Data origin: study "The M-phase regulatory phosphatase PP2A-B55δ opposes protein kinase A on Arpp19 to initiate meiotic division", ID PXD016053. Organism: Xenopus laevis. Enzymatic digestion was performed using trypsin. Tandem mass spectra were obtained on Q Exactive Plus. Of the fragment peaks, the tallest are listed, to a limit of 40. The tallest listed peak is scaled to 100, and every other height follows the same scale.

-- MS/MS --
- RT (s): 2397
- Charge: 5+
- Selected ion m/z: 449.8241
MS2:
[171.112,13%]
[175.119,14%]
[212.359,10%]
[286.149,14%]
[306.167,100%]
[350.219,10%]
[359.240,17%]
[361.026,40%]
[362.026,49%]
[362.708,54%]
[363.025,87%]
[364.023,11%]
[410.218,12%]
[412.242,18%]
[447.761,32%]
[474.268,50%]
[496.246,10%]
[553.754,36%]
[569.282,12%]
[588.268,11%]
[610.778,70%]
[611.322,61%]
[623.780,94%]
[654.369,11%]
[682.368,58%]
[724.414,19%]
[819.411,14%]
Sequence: REPWLHGDDNMAVIHDALR - high, 99%
Calculated mass: 2244.0858 Da
Precursor error: -0.8 ppm
Share of listed intensity explained: 66%
Bonds covered: 14 of 18
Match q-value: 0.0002
Protein: Neutral alpha-glucosidase AB (ganab.S, A0A8J0V576)
Protein's organism: Xenopus laevis
Residues the ladder does not order: R1-E2, P3-W4, G7-D8, A17-L18
Peak labels: 171.112 -> int(AV); 175.119 -> y1; 286.149 -> b2; 306.167 -> y5++; 350.219 -> int(VIH); 359.240 -> y3; 362.708 -> y6++; 410.218 -> b6++; 412.242 -> y7++; 447.761 -> y8++; 474.268 -> y4; 496.246 -> b8++; 553.754 -> b9++; 569.282 -> b4; 610.778 -> b10++; 611.322 -> y5; 654.369 -> a5; 682.368 -> b5; 724.414 -> y6